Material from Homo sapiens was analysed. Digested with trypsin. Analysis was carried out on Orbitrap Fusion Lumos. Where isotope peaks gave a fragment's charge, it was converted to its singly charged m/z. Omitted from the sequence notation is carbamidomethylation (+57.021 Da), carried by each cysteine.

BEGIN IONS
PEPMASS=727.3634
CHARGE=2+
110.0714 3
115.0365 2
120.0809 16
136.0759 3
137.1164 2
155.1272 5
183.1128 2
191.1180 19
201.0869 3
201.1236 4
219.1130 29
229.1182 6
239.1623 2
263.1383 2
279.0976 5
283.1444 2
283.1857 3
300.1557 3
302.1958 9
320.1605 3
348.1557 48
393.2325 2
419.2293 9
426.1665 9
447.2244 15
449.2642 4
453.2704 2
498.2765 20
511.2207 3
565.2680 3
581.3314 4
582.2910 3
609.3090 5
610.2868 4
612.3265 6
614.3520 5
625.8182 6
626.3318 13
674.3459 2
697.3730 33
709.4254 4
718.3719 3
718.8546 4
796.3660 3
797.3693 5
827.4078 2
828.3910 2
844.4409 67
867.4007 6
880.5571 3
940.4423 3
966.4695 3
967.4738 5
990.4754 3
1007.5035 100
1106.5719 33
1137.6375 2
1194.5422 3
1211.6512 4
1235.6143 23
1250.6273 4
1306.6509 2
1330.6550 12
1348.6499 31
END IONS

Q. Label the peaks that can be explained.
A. y(1) +K[Label:13C(6)15N(2)] = 155.13; y(2) +Q = 283.19; y(4) +SQ = 498.28; y(5) +Q = 626.33; y(6) +A = 697.37; y(7) +F = 844.44; y(8) +Y = 1007.50; y(9) +V = 1106.57; y(10) +E = 1235.61; y(11) +A = 1306.65; b(2) +FA = 219.11; b(3) +E = 348.16; b(4) +V = 447.22; b(5) +Y = 610.29; b(7) +FA = 828.39; y(1)-H2O = 137.12; y(3)-H2O = 393.23; y(5)-NH3 = 609.31; y(7)-NH3 = 827.41; y(8)-NH3 = 990.48; a(2) = 191.12; a(3) = 320.16; a(4) = 419.23; a(5) = 582.29; p-NH3^2 = 718.85; int AE = 201.09; int EV-CO = 201.12; int EV = 229.12; int VY = 263.14; int AEV = 300.16; imm F = 120.08; imm Y = 136.08

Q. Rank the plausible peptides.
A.
* FAEVYFAQSQQK[Label:13C(6)15N(2)], probability 99%

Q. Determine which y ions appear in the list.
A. y1, y2, y4, y5, y6, y7, y8, y9, y10 and y11.

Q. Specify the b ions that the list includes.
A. b2, b3, b4, b5 and b7.